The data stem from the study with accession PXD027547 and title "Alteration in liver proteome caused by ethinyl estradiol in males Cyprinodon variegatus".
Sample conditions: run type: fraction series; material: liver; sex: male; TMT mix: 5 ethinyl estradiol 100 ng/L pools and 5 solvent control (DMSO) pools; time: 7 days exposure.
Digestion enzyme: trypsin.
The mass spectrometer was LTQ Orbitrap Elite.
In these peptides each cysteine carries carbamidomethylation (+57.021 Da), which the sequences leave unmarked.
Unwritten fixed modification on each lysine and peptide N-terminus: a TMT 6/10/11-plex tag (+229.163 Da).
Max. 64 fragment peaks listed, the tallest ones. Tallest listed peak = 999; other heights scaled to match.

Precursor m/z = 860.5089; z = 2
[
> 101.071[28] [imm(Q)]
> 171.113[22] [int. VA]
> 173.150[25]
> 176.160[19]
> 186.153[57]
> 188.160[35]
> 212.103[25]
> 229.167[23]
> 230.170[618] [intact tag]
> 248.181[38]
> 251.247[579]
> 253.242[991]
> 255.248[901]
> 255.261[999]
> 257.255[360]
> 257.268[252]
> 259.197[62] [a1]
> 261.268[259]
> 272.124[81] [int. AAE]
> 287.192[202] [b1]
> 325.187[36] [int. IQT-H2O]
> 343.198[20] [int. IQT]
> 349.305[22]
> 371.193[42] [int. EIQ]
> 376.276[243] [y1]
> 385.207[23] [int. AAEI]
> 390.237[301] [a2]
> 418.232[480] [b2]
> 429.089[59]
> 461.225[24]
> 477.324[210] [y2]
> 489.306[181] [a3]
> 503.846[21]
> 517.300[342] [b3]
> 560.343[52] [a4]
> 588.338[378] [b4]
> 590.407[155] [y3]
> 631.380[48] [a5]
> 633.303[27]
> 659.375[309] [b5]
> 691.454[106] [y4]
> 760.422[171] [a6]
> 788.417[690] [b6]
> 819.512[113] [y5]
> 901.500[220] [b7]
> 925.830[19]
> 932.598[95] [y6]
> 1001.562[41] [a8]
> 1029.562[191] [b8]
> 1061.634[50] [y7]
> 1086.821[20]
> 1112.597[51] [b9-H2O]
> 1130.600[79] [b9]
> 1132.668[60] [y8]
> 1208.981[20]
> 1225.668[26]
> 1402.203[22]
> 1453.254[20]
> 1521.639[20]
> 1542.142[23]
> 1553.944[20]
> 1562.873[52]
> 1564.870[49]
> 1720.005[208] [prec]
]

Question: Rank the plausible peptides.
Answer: GMVAAEIQTLTK [99%]